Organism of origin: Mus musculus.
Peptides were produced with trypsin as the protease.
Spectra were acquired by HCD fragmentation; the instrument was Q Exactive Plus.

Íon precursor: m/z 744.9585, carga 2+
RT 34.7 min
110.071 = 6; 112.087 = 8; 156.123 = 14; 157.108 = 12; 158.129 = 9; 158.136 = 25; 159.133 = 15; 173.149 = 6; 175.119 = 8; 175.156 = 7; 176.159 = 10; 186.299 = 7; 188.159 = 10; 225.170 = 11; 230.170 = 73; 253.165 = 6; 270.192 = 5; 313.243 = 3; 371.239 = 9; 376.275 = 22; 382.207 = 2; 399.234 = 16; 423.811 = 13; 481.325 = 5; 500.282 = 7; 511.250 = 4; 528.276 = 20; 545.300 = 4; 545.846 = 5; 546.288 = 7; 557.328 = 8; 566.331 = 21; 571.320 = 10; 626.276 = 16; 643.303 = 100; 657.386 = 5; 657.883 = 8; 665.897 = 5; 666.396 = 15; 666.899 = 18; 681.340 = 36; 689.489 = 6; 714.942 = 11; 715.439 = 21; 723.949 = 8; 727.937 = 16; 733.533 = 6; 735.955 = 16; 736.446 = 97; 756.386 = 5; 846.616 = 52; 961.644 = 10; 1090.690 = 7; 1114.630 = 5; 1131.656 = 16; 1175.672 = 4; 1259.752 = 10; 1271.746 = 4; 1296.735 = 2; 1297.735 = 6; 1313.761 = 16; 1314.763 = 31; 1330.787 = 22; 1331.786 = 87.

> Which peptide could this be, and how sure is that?
#1 RLEEDLK(+229.16)K(+229.16)	firm, 99%

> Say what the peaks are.
112.087 -> Imm-R-NH3, 230.170 -> tag ion, 253.165 -> b2-NH3, 270.192 -> b2, 371.239 -> a3, 376.275 -> y1, 382.207 -> b3-NH3, 399.234 -> b3, 481.325 -> y4++, 500.282 -> a4, 511.250 -> b4-NH3, 528.276 -> b4, 545.846 -> y5++, 557.328 -> b7++, 626.276 -> b5-NH3, 643.303 -> b5, 733.533 -> y2, 735.955 -> precursor-H2O++, 736.446 -> precursor-NH3++, 756.386 -> b6, 846.616 -> y3, 961.644 -> y4, 1090.690 -> y5

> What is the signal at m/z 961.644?
That peak, m/z 961.644, is y4: the last 4 residues (DLKK), charge 1+.

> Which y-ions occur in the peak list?
y1, y2, y3, y4 and y5.

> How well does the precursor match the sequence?
The theoretical m/z is 744.9611, which gives an error of -3.5 ppm.